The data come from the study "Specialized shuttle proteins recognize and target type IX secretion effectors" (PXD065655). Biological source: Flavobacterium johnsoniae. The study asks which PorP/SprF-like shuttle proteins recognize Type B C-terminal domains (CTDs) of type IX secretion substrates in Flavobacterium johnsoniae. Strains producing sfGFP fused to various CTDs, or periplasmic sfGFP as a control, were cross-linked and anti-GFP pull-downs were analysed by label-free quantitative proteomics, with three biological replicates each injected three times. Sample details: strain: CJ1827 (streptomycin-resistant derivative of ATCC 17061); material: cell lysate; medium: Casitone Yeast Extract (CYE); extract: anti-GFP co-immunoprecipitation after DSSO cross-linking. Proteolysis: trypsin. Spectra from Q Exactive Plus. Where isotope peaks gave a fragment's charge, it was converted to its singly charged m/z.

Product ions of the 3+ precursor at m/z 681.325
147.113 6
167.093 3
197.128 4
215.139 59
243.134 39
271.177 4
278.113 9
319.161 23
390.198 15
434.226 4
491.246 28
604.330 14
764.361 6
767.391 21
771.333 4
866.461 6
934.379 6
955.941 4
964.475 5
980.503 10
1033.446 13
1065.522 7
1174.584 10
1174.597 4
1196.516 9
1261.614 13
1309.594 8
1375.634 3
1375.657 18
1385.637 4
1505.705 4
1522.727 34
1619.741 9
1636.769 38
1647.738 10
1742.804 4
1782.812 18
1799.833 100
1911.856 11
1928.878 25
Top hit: no reliable match
Observed mass: 2040.953 Da